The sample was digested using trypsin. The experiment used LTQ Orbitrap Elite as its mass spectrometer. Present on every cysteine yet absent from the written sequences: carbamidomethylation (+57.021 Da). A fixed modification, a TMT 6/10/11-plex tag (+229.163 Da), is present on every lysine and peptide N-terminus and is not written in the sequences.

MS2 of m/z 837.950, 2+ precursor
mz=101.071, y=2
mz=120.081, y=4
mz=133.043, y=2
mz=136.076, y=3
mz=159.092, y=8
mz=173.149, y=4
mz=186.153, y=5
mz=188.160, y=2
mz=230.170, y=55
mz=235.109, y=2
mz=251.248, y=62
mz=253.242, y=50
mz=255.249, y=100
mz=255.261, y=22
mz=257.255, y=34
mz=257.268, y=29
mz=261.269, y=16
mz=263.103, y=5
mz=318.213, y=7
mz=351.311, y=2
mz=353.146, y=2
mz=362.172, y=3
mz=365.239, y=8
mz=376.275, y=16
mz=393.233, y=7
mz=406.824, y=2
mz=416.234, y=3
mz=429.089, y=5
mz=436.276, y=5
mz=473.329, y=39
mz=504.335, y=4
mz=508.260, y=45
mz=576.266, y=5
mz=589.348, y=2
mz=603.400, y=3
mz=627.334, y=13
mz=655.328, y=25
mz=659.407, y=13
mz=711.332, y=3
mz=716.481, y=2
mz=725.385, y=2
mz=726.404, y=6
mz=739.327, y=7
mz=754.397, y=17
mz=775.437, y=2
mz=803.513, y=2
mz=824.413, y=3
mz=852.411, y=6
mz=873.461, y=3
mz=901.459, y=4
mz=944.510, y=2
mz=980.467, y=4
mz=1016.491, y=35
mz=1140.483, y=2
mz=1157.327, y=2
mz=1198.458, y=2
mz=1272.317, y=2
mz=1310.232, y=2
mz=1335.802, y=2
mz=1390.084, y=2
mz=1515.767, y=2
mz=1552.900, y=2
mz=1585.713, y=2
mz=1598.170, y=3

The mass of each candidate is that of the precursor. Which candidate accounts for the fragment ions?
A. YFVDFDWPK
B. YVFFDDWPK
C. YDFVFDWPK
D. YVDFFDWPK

YDFVFDWPK (C). Per candidate, the matched b and y ions number 7 for A, 6 for B, 9 for C and 7 for D.

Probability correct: 99%
Assigned peaks: 376.28: y1, 473.33: y2, 659.41: y3, 393.23: b1, 508.26: b2, 655.33: b3, 754.40: b4, 901.46: b5, 1016.49: b6, 365.24: a1, 627.33: a3, 726.40: a4, 362.17: internal DFV, 120.08: imm(F), 136.08: imm(Y), 159.09: imm(W), 230.17: tag ion